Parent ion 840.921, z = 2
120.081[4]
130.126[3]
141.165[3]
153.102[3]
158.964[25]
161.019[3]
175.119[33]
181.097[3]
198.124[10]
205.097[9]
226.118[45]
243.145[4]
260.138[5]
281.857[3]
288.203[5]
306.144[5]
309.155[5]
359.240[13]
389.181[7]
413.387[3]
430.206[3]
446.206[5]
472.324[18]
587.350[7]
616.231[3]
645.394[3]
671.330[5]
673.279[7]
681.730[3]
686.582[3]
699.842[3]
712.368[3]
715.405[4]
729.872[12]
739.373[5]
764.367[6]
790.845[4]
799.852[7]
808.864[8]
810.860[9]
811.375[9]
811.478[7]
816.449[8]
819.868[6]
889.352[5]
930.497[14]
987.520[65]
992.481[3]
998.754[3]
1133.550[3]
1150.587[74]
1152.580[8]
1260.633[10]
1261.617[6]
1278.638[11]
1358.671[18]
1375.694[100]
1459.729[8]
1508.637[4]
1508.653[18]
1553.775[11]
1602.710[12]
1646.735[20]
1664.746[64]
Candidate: FGTPQYGNTQDIALR 0.99
Formula: C74H113N21O24
Theoretical neutral mass: 1679.8267 Da
Bonds covered: 13 of 14
Source protein: ABC-type nitrate/sulfonate/bicarbonate transport system, periplasmic component (NCAV_1207, A0A2K5ARZ5)
Organism: Candidatus Nitrosocaldus
Observed mass: 1679.827 Da
Order taken from the database: F1-G2
Marked peaks: imm F 120.081, y1 175.119, int PQ-CO 198.124, b2 205.097, int PQ 226.118, y2 288.203, b3 306.144, y3 359.240, int PQY 389.181, int PQYG 446.206, y4 472.324, y5 587.350, y6 715.405, y13-H2O++ 729.872, y7 816.449, y8 930.497, y9 987.520, y10-NH3 1133.550, y10 1150.587, y11-H2O 1260.633, y11-NH3 1261.617, y11 1278.638, y12-NH3 1358.671, y12 1375.694

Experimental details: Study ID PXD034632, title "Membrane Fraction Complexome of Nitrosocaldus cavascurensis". This sample is of Candidatus Nitrosocaldus cavascurensis origin. Sample details: material: cell membrane fraction; medium: freshwater medium with 1 mM ammonium chloride and 1 mM pyruvate; setting: bioreactor batch culture at 68 °C, pH 7.0; extract: n-dodecyl-beta-D-maltoside solubilized membrane proteins, blue-native PAGE gel bands. Enzyme used for proteolysis: trypsin. The peptides were measured on Q Exactive HF. Peaks come from MaxQuant's processed lists, in which most multiply charged fragments are given as 1+.